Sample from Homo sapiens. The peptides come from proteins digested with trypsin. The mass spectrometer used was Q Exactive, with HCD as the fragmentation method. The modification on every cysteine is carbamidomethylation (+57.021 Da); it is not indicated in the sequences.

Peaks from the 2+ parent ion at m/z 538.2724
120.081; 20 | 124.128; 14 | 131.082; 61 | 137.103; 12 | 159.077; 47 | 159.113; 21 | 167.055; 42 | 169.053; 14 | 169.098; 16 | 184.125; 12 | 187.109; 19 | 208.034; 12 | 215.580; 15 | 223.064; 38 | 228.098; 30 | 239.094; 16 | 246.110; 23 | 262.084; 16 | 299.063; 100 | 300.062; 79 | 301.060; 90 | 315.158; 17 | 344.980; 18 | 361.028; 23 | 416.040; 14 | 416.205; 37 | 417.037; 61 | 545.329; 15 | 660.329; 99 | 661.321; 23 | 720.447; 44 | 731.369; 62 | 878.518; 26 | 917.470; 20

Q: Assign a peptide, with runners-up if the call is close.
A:
1. SASVAPFTCK[Label:13C(6)15N(2)] | 99%

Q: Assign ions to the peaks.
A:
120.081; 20 F immonium | 124.128; 14 n/a | 131.082; 61 a2 | 137.103; 12 n/a | 159.077; 47 b2 | 159.113; 21 n/a | 167.055; 42 n/a | 169.053; 14 n/a | 169.098; 16 n/a | 184.125; 12 n/a | 187.109; 19 n/a | 208.034; 12 n/a | 215.580; 15 n/a | 223.064; 38 n/a | 228.098; 30 b3-H2O | 239.094; 16 n/a | 246.110; 23 b3 | 262.084; 16 n/a | 299.063; 100 n/a | 300.062; 79 n/a | 301.060; 90 n/a | 315.158; 17 y2 | 344.980; 18 n/a | 361.028; 23 n/a | 416.040; 14 n/a | 416.205; 37 y3 | 417.037; 61 n/a | 545.329; 15 n/a | 660.329; 99 b7 | 661.321; 23 n/a | 720.447; 44 n/a | 731.369; 62 y6 | 878.518; 26 n/a | 917.470; 20 y8

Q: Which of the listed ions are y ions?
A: y2, y3, y6 and y8.